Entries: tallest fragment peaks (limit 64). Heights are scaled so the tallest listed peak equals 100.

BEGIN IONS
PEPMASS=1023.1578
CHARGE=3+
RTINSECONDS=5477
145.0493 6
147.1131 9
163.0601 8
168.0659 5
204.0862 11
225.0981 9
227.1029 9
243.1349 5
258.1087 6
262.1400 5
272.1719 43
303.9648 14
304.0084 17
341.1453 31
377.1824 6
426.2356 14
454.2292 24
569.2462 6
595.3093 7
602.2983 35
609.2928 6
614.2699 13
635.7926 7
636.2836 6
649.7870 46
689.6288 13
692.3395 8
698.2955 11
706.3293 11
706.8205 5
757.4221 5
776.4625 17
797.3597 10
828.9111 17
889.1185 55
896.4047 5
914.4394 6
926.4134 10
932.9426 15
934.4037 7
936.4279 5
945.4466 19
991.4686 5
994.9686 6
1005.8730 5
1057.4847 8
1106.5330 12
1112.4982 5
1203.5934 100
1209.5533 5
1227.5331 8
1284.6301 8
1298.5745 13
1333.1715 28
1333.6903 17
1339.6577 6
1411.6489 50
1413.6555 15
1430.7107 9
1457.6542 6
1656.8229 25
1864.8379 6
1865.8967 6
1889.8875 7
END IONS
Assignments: 147.1131 is y1 +K; 262.1400 is y2 +D; 609.2928 is y5 +FAE; 896.4047 is y8 +TAD; 1106.5330 is y10 +PL; 1203.5934 is y11 +P; 602.2983 is y11 2+; 1430.7107 is y13 +NL; 1656.8229 is y15 +PE; 828.9111 is y15 2+; 225.0981 is b2 +SH; 569.2462 is b5 +C(+57.02)IA; 698.2955 is b6 +E; 797.3597 is b7 +V; 926.4134 is b8 +E; 1112.4982 is b9 +K(+58.01); 1227.5331 is b10 +D; 614.2699 is b10 2+; 1298.5745 is b11 +A; 649.7870 is b11 2+; 1411.6489 is b12 +I; 706.3293 is b12 2+; 932.9426 is b16 2+; 991.4686 is y9-H2O; 1333.1715 is y24-H2O 2+; 1413.6555 is y25-NH3 2+; 227.1029 is PE internal; 341.1453 is PEN internal; 454.2292 is IPEN internal; 595.3093 is PPLTAD internal
Top candidate: SHC(+57.02)IAEVEK(+58.01)DAIPENLPPLTADFAEDK, 75% / none of these, 25%
Neutral mass: 3066.452 Da

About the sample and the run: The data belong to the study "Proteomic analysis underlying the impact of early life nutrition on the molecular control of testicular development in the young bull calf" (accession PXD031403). The origin of the sample is Bos taurus. Experimental condition: material: testes parenchyma. The enzyme used for digestion was trypsin. Mass spectrometer Q Exactive, fragmentation HCD.